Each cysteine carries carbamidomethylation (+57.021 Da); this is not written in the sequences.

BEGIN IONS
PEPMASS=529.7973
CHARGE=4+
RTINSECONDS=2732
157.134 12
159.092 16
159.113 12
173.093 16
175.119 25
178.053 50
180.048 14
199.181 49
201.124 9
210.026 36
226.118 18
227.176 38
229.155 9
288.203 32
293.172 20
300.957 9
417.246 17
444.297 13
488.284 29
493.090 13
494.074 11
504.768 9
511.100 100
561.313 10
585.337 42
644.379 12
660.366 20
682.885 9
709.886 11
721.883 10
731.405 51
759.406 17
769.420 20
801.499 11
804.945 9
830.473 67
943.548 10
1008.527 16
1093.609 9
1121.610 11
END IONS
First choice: GKPQPPFDQVRPALPALER - very likely, 90%
Mods: none
Formula: C96H154N28O26
Error: +0.6 ppm
Intensity explained: 18%
Backbone bonds with an ion: 7 of 18
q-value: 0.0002
Order not fixed by the main ion series: G1-P5, P6-F7, D8-A13, L17-E18
Marked peaks: 175.119 = y1, 417.246 = y3, 488.284 = y4, 585.337 = y5, 293.172 = y5(2+), 682.885 = y12(2+), 804.945 = y14(2+), 709.886 = b13(2+)

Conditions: This one is from Arabidopsis thaliana. The peptides come from proteins digested with trypsin. Acquisition details: instrument Q Exactive, fragmentation HCD.